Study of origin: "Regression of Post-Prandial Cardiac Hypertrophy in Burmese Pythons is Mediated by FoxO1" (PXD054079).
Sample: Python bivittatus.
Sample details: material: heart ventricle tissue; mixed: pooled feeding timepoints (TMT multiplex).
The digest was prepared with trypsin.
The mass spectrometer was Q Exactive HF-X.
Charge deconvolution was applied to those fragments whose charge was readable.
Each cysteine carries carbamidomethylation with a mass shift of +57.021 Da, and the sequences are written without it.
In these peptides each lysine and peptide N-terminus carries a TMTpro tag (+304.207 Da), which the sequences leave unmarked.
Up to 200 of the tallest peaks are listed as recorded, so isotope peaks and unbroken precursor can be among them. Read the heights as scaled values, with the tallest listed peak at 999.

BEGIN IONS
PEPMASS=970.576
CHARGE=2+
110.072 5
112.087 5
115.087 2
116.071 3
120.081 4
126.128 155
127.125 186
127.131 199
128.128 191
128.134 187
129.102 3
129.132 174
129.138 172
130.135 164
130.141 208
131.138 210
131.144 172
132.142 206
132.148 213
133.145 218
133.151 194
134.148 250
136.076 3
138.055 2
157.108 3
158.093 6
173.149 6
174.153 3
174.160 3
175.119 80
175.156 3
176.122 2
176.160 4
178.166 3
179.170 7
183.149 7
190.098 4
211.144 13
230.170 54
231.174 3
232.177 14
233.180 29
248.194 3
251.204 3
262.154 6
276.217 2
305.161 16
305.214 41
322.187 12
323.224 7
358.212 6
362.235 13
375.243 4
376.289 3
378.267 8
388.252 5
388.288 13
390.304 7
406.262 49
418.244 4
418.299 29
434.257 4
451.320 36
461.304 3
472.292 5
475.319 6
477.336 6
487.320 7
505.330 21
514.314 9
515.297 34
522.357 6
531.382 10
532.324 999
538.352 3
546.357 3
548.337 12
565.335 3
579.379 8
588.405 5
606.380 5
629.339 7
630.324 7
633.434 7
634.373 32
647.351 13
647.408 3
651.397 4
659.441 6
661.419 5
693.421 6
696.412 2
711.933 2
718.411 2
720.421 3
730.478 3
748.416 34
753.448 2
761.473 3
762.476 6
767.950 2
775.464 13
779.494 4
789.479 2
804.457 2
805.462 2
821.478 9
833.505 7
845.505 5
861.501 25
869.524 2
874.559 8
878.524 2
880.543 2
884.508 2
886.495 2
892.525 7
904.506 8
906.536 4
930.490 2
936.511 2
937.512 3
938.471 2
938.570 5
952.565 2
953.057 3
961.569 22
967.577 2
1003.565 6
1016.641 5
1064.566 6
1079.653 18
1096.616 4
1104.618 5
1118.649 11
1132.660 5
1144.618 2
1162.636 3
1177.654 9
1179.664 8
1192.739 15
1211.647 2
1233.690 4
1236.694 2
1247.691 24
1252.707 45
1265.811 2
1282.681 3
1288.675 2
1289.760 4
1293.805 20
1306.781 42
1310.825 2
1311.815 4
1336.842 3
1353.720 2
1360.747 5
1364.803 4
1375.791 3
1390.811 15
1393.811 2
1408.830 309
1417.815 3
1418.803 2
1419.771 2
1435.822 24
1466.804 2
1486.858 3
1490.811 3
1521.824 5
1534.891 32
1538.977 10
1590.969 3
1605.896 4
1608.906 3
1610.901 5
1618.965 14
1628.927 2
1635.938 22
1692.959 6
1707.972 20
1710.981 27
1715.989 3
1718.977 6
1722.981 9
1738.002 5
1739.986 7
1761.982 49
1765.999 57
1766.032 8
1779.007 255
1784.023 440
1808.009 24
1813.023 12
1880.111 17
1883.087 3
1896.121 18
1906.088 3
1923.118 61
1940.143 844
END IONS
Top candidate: TVENIKDPLFR (99%)
Calculated mass: 1939.1388 Da
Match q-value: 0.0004
Order not fixed by the main ion series: none
Fragment matches:
m/z 112.087: R-NH3 immonium
m/z 120.081: F immonium
m/z 126.128: reporter
m/z 127.125: reporter
m/z 127.131: reporter
m/z 128.128: reporter
m/z 128.134: reporter
m/z 129.132: reporter
m/z 129.138: reporter
m/z 130.135: reporter
m/z 130.141: reporter
m/z 131.138: reporter
m/z 131.144: reporter
m/z 132.142: reporter
m/z 132.148: reporter
m/z 133.145: reporter
m/z 133.151: reporter
m/z 134.148: reporter
m/z 157.108: y_1-H2O
m/z 158.093: y_1-NH3
m/z 175.119: y_1
m/z 176.122: y_1 13C
m/z 183.149: PL-CO internal
m/z 211.144: PL internal
m/z 305.161: y_2-NH3
m/z 305.214: whole tag
m/z 322.187: y_2
m/z 358.212: PLF internal
m/z 378.267: a_1
m/z 406.262: b_1
m/z 418.244: y_3-NH3
m/z 477.336: a_2
m/z 487.320: b_2-H2O
m/z 505.330: b_2
m/z 514.314: y_4-H2O
m/z 515.297: y_4-NH3
m/z 532.324: y_4
m/z 548.337: KD internal
m/z 606.380: a_3
m/z 629.339: y_5-H2O
m/z 630.324: y_5-NH3
m/z 634.373: b_3
m/z 647.351: y_5
m/z 647.408: b_6^2
m/z 661.419: IKD internal
m/z 718.411: y_9^2
m/z 720.421: a_4
m/z 748.416: b_4
m/z 753.448: b_8^2
m/z 767.950: y_10^2
m/z 775.464: NIKD internal
m/z 789.479: ENIK internal
m/z 833.505: a_5
m/z 861.501: b_5
m/z 961.569: precursor-H2O^2
m/z 1079.653: y_6
m/z 1192.739: y_7
m/z 1265.811: a_6
m/z 1289.760: y_8-NH3
m/z 1293.805: b_6
m/z 1306.781: y_8
m/z 1390.811: b_7-H2O
m/z 1408.830: b_7
m/z 1417.815: y_9-H2O
m/z 1435.822: y_9
m/z 1534.891: y_10
m/z 1590.969: a_9
m/z 1618.965: b_9
m/z 1766.032: b_10
m/z 1940.143: precursor